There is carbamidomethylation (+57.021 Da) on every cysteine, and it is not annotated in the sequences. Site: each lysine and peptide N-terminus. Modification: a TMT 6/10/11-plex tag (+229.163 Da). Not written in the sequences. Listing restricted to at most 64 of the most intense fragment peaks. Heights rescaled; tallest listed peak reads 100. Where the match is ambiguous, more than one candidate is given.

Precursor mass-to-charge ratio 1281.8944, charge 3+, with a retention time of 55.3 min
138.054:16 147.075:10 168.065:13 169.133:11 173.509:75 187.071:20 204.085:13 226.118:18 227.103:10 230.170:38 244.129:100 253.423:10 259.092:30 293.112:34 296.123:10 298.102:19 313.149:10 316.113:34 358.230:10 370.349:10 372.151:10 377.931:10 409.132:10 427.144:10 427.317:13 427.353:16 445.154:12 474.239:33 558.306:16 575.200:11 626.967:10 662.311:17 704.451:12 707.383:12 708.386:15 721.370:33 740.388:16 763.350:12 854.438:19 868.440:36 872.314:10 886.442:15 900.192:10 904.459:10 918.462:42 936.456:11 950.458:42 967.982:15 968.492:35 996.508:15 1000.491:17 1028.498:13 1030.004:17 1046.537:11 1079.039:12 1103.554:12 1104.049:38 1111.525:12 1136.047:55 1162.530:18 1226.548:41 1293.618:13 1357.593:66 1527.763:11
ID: QAEYFQDDMPESEECASAPAPVPQSSTPFSSPQ, probable, 90%
Modifications: only the fixed ones | Theoretical neutral mass: 3842.6767 Da | Protein: DDB1- and CUL4-associated factor 11 (DCAF11, Q8TEB1) | Location: 514-546 | Organism: Homo sapiens | Precursor neutral mass: 3842.661 Da | Residues whose order the peaks leave open: A2-E3, P10-V22, P23-S26, P28-S31
Fragment matches: y2 at 244.129 | b9 at 1357.593 | b8 at 1226.548 | cleaved tag at 230.170 | b5 at 868.440 | b4 at 721.370 | y11 at 1162.530 | y2-H2O at 226.118 | y6 at 662.311 | b3 at 558.306 | b6 at 996.508 | b7 at 1111.525 | y7 at 763.350 | y2-NH3 at 227.103 | y3-H2O at 313.149 | y1 at 147.075 | b1 at 358.230

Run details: Sampled organism(s): Homo sapiens. SDS lysis of frozen tumour tissue, pooling per subgroup, trypsin digestion, TMT 4-plex labelling, basic pH RP fractionation into 12 fractions, TiO2 phosphopeptide enrichment; nanoLC-MS/MS on Orbitrap Fusion/Velos, HCD, data-dependent. Sample details: material: pituitary tumour tissue; clinical group: non-functioning pituitary tumour; extract: TiO2 phosphopeptide enrichment; tmt channels: non-invasive/non-recurrent (126), invasive (127, 129), recurrent (130); fraction: bRPLC fraction 5. Proteins were subjected to digestion with trypsin. Fragmented using HCD.